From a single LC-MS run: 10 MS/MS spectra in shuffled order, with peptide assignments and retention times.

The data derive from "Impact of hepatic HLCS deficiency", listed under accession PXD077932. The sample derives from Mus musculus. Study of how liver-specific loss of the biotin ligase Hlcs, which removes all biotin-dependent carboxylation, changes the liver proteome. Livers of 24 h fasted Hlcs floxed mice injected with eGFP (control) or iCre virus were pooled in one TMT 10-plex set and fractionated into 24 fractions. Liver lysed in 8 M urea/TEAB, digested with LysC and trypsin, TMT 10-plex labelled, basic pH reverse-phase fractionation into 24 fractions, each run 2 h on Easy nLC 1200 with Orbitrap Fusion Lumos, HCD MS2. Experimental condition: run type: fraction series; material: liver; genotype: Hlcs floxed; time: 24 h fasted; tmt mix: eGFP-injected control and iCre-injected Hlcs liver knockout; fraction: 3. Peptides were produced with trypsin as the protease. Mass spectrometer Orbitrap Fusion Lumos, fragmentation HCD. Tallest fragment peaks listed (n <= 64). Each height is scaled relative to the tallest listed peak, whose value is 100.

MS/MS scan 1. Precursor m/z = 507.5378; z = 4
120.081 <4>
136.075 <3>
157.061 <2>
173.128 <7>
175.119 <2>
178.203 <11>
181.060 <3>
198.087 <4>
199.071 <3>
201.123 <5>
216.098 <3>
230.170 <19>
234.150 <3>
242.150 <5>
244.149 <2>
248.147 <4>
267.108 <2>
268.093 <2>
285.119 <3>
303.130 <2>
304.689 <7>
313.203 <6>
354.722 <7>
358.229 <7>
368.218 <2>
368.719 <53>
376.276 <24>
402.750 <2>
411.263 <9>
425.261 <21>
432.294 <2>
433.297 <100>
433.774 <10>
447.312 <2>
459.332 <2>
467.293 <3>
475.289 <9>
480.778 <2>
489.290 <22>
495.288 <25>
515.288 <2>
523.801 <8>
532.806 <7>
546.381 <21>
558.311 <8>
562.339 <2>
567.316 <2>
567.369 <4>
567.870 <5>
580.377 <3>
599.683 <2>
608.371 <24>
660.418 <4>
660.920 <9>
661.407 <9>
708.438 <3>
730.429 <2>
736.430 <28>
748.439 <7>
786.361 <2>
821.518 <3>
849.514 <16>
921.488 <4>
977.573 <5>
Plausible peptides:
1. (tmt)-QHLQIQSSQSDLGK(tmt) - near certain
Marked peaks: 198.087 (internal QS-H2O), 216.098 (internal QS), 230.170 (intact tag), 242.150 (internal LQ), 248.147 (b2(2+)), 285.119 (internal QSS-H2O), 303.130 (internal QSS), 304.689 (b3(2+)), 358.229 (b1), 368.719 (b4(2+)), 376.276 (y1), 425.261 (b5(2+)), 433.297 (y2), 467.293 (a2), 480.778 (b6-NH3(2+)), 489.290 (b6(2+)), 495.288 (b2), 523.801 (b7-H2O(2+)), 532.806 (b7(2+)), 546.381 (y3), 567.316 (b8-H2O(2+)), 580.377 (a3), 608.371 (b3), 661.407 (y4), 708.438 (a4), 730.429 (y5-H2O), 736.430 (b4), 748.439 (y5), 821.518 (a5), 849.514 (b5), 977.573 (b6)
Retention time: 38.9 min

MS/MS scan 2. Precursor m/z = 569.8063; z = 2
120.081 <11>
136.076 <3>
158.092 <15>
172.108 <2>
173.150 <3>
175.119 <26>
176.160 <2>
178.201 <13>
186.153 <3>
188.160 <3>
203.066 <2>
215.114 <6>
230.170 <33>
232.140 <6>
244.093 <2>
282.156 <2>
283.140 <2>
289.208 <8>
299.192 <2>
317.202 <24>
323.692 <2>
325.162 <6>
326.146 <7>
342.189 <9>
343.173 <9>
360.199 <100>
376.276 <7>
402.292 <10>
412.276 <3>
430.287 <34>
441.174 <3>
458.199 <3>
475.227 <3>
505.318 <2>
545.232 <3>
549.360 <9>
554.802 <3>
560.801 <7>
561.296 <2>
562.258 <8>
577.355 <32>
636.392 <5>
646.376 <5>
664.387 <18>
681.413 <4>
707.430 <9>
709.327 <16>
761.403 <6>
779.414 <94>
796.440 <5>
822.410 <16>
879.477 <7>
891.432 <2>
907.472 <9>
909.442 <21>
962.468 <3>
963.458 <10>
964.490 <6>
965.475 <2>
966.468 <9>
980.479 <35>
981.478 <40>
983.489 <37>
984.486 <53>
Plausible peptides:
1. (tmt)-SLFSDQGR - near certain
Marked peaks: 120.081 (immonium F), 158.092 (y1-NH3), 175.119 (y1), 203.066 (internal SD), 215.114 (y2-NH3), 230.170 (intact tag), 232.140 (y2), 244.093 (internal DQ), 289.208 (a1), 317.202 (b1), 342.189 (y3-H2O), 343.173 (y3-NH3), 360.199 (y3), 402.292 (a2), 412.276 (b2-H2O), 430.287 (b2), 458.199 (y4-NH3), 475.227 (y4), 545.232 (y5-NH3), 549.360 (a3), 560.801 (p-H2O(2+)), 561.296 (p-NH3(2+)), 562.258 (y5), 577.355 (b3), 636.392 (a4), 646.376 (b4-H2O), 664.387 (b4), 709.327 (y6), 761.403 (b5-H2O), 779.414 (b5), 822.410 (y7), 879.477 (a6), 907.472 (b6), 964.490 (b7)
Retention time: 43.3 min

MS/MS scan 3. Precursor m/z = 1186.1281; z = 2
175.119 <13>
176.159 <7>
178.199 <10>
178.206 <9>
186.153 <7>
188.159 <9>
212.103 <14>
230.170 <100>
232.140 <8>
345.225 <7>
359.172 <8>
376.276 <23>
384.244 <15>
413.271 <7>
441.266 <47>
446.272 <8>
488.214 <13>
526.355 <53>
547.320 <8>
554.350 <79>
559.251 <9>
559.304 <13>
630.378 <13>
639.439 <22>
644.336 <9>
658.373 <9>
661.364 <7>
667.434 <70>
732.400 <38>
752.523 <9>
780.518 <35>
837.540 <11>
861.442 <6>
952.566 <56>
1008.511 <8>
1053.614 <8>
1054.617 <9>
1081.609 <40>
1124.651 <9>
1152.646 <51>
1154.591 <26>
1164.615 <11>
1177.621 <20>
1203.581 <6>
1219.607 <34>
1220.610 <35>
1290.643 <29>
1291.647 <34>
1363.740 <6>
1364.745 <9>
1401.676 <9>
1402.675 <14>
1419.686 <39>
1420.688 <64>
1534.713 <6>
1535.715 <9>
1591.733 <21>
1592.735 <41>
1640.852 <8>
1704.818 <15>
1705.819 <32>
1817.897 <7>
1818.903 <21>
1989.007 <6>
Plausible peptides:
1. (tmt)-PGGLLLGDEAPNFEANTTIGR - near certain
Marked peaks: 175.119 (y1), 212.103 (internal PN), 230.170 (intact tag), 232.140 (y2), 345.225 (y3), 359.172 (internal PNF), 384.244 (b2), 413.271 (a3), 441.266 (b3), 446.272 (y4), 488.214 (internal PNFE), 526.355 (a4), 547.320 (y5), 554.350 (b4), 559.251 (internal PNFEA), 639.439 (a5), 644.336 (y6-NH3), 661.364 (y6), 667.434 (b5), 732.400 (y7), 752.523 (a6), 780.518 (b6), 837.540 (b7), 861.442 (y8), 952.566 (b8), 1008.511 (y9), 1053.614 (a9), 1054.617 (a9+i), 1081.609 (b9), 1124.651 (a10), 1152.646 (b10), 1177.621 (p-NH3(2+)), 1219.607 (y11), 1220.610 (y11+i), 1290.643 (y12), 1291.647 (y12+i), 1363.740 (b12), 1364.745 (b12+i), 1401.676 (y13-H2O), 1402.675 (y13-H2O+i), 1419.686 (y13), 1420.688 (y13+i), 1534.713 (y14), 1535.715 (y14+i), 1591.733 (y15), 1704.818 (y16), 1817.897 (y17)
Retention time: 65.9 min

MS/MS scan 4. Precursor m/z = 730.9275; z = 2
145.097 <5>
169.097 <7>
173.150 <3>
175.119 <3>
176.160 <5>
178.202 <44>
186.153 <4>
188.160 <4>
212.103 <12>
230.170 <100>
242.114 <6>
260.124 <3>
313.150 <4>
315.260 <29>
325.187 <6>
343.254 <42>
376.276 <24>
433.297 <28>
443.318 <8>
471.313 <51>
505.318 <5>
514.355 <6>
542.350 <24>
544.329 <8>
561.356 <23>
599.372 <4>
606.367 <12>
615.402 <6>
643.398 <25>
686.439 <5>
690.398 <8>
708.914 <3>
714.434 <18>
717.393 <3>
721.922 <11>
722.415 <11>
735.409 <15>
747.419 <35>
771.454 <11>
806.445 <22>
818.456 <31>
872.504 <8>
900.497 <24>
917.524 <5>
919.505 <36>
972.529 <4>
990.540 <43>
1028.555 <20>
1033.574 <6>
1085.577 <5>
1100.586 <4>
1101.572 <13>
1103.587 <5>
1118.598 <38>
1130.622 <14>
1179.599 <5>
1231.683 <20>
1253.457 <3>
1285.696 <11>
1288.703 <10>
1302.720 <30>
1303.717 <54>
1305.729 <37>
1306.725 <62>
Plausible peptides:
1. (tmt)-LQATAGEQGK(tmt) - near certain
Marked peaks: 230.170 (intact tag), 315.260 (a1), 343.254 (b1), 376.276 (y1), 433.297 (y2), 443.318 (a2), 471.313 (b2), 514.355 (a3), 542.350 (b3), 544.329 (y3-NH3), 561.356 (y3), 615.402 (a4), 643.398 (b4), 686.439 (a5), 690.398 (y4), 714.434 (b5), 721.922 (p-H2O(2+)), 722.415 (p-NH3(2+)), 747.419 (y5), 771.454 (b6), 818.456 (y6), 872.504 (a7), 900.497 (b7), 919.505 (y7), 972.529 (y8-H2O), 990.540 (y8), 1028.555 (b8), 1085.577 (b9), 1100.586 (y9-H2O), 1101.572 (y9-NH3), 1118.598 (y9)
Retention time: 32.6 min

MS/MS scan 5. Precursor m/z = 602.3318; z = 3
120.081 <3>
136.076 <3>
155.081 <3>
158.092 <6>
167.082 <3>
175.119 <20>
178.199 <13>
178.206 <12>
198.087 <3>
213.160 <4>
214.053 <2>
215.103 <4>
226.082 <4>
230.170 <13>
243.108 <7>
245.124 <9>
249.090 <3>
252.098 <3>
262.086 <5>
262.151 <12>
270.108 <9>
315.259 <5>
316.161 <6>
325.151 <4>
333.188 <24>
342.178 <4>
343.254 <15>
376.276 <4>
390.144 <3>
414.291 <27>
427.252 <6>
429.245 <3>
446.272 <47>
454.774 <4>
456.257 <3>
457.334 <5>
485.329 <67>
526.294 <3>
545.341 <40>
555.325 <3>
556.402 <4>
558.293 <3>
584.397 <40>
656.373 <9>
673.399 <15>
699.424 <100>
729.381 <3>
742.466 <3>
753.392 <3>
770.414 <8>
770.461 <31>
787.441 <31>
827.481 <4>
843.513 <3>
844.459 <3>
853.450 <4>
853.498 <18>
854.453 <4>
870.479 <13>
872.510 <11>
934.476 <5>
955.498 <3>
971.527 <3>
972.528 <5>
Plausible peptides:
1. (tmt)-LAAVDATM(ox)NQVLASR - near certain
Marked peaks: 158.092 (y1-NH3), 175.119 (y1), 213.160 (internal VL), 215.103 (internal VD), 230.170 (intact tag), 243.108 (internal NQ), 245.124 (y2-NH3), 249.090 (internal TM(ox)), 262.086 (internal M(ox)N), 262.151 (y2), 315.259 (a1), 316.161 (y3-NH3), 333.188 (y3), 342.178 (internal NQV), 343.254 (b1), 390.144 (internal M(ox)NQ), 414.291 (b2), 429.245 (y4-NH3), 446.272 (y4), 457.334 (a3), 485.329 (b3), 545.341 (y5), 556.402 (a4), 584.397 (b4), 656.373 (y6-NH3), 673.399 (y6), 699.424 (b5), 742.466 (a6), 770.414 (y7-NH3), 770.461 (b6), 787.441 (y7), 853.498 (b7-H2O), 870.479 (y8-CH4SO), 934.476 (y8), 971.527 (y9-CH4SO)
Retention time: 55.7 min

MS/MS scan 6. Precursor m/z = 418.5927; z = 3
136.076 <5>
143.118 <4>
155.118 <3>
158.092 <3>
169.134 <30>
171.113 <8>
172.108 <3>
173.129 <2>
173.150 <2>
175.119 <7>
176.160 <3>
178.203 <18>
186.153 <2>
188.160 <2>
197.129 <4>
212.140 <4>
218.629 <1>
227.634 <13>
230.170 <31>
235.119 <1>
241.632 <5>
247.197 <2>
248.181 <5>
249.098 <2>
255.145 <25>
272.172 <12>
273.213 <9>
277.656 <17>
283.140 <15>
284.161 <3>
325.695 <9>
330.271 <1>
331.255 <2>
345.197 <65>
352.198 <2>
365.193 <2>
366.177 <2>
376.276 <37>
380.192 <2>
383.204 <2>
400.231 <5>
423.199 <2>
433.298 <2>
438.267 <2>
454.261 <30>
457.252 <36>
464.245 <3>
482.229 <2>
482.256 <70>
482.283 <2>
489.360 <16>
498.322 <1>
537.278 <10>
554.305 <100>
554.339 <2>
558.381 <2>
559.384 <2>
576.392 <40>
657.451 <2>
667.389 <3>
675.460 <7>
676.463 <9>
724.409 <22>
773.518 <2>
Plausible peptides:
1. (tmt)-DHPVSLK(tmt) - near certain
Marked peaks: 230.170 (intact tag), 241.632 (b2(2+)), 284.161 (internal PVS), 345.197 (b1), 376.276 (y1), 454.261 (a2), 464.245 (b2-H2O), 482.256 (b2), 489.360 (y2), 558.381 (y3-H2O), 576.392 (y3), 657.451 (y4-H2O), 675.460 (y4)
Retention time: 30.9 min

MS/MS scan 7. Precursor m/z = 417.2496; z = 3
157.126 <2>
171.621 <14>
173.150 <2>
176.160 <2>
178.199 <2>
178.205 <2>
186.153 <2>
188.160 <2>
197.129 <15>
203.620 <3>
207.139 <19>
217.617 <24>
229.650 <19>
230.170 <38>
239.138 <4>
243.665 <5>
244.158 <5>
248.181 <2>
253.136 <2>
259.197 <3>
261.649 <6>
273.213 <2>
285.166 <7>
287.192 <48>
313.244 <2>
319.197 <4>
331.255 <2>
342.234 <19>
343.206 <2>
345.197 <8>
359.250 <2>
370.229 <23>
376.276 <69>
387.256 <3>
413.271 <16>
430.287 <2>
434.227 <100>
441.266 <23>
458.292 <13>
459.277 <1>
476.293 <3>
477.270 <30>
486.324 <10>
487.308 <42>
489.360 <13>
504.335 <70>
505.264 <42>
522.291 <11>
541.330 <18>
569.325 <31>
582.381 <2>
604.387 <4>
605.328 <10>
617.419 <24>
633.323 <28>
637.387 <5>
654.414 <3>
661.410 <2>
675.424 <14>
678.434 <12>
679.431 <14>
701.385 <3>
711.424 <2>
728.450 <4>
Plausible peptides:
1. (tmt)-GM(ox)AQIQK(tmt) - near certain
Marked peaks: 230.170 (intact tag), 244.158 (y2-NH3(2+)), 259.197 (a1), 287.192 (b1), 359.250 (y1-NH3), 370.229 (b2-CH4SO), 376.276 (y1), 434.227 (b2), 441.266 (b3-CH4SO), 477.270 (a3), 486.324 (y2-H2O), 487.308 (y2-NH3), 504.335 (y2), 505.264 (b3), 569.325 (b4-CH4SO), 605.328 (a4), 617.419 (y3), 633.323 (b4), 728.450 (y4-NH3)
Retention time: 27.1 min

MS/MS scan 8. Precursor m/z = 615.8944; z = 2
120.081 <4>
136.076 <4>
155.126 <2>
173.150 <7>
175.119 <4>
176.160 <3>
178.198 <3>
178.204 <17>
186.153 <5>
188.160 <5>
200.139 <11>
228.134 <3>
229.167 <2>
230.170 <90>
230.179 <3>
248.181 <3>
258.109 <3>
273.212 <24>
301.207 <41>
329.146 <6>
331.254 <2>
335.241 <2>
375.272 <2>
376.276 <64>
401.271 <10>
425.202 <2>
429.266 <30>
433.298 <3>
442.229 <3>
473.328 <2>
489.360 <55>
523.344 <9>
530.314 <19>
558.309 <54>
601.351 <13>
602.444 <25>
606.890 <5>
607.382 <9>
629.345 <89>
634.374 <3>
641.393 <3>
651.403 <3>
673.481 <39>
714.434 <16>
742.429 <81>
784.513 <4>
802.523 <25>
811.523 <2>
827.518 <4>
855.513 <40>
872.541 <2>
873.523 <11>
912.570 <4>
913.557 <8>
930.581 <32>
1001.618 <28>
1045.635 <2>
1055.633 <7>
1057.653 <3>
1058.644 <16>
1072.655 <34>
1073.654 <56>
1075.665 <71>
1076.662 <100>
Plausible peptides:
1. (tmt)-AQEAILK(tmt) - near certain
Marked peaks: 230.170 (intact tag), 258.109 (internal QE), 273.212 (a1), 301.207 (b1), 329.146 (internal QEA), 376.276 (y1), 401.271 (a2), 429.266 (b2), 442.229 (internal QEAI), 489.360 (y2), 530.314 (a3), 558.309 (b3), 601.351 (a4), 602.444 (y3), 606.890 (p-H2O(2+)), 607.382 (p-NH3(2+)), 629.345 (b4), 673.481 (y4), 714.434 (a5), 742.429 (b5), 784.513 (y5-H2O), 802.523 (y5), 827.518 (a6), 855.513 (b6), 912.570 (y6-H2O), 913.557 (y6-NH3), 930.581 (y6)
Retention time: 42.8 min

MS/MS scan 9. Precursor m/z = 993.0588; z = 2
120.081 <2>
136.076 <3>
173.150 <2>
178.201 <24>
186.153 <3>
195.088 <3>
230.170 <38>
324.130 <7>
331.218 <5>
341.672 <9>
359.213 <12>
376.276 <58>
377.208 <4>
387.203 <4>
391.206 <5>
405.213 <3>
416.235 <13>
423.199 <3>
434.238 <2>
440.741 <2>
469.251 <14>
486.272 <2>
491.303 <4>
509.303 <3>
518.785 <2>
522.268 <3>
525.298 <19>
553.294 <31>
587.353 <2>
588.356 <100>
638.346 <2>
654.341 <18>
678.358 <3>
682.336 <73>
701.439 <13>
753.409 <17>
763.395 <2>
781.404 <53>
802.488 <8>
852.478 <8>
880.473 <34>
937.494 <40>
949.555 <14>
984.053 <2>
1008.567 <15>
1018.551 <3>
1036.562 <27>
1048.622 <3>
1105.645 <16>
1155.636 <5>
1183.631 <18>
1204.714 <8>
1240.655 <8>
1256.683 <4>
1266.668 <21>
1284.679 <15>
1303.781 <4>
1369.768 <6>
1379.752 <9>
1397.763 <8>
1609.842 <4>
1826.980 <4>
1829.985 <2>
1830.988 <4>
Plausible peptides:
1. (tmt)-EGHEVVGVFTIPDK(tmt) - near certain
Marked peaks: 120.081 (immonium F), 195.088 (internal GH), 230.170 (intact tag), 324.130 (internal GHE), 331.218 (a1), 359.213 (b1), 376.276 (y1), 405.213 (internal GVFT), 416.235 (b2), 423.199 (internal GHEV), 469.251 (b7(2+)), 491.303 (y2), 518.785 (b8(2+)), 525.298 (a3), 553.294 (b3), 588.356 (y3), 654.341 (a4), 682.336 (b4), 701.439 (y4), 753.409 (a5), 763.395 (b5-H2O), 781.404 (b5), 802.488 (y5), 852.478 (a6), 880.473 (b6), 937.494 (b7), 949.555 (y6), 984.053 (p-H2O(2+)), 1008.567 (a8), 1018.551 (b8-H2O), 1036.562 (b8), 1048.622 (y7), 1105.645 (y8), 1155.636 (a9), 1183.631 (b9), 1204.714 (y9), 1256.683 (a10), 1266.668 (b10-H2O), 1284.679 (b10), 1303.781 (y10), 1369.768 (a11), 1379.752 (b11-H2O), 1397.763 (b11), 1609.842 (b13)
Retention time: 59.9 min

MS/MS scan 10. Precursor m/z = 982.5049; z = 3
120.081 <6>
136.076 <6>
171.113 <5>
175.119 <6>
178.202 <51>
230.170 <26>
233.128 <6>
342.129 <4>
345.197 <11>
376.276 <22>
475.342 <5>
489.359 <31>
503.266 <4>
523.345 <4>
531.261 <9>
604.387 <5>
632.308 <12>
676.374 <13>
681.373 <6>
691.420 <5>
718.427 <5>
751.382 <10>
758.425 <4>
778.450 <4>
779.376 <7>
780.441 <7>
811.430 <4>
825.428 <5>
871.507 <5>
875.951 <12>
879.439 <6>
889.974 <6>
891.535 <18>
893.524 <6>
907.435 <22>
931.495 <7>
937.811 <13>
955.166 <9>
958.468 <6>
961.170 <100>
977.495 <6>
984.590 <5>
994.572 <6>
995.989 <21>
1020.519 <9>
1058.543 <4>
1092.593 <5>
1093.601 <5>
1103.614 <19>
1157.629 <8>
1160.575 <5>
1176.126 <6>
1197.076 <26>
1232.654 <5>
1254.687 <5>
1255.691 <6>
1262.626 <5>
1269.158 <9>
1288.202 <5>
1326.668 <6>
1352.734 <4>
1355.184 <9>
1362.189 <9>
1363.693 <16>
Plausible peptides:
1. (tmt)-DGETFQLM(ox)GLYGREPDLSSDIK(tmt) - near certain
Marked peaks: 120.081 (immonium F), 136.076 (immonium Y), 230.170 (intact tag), 342.129 (internal EPD), 345.197 (b1), 376.276 (y1), 489.359 (y2), 503.266 (a3), 531.261 (b3), 604.387 (y3), 632.308 (b4), 691.420 (y4), 751.382 (a5), 778.450 (y5), 779.376 (b5), 879.439 (a6), 889.974 (y14(2+)), 891.535 (y6), 907.435 (b6), 961.170 (p-CH4SO(3+)), 1020.519 (b7), 1103.614 (y8), 1160.575 (b9-CH4SO), 1232.654 (y9)
Retention time: 63.4 min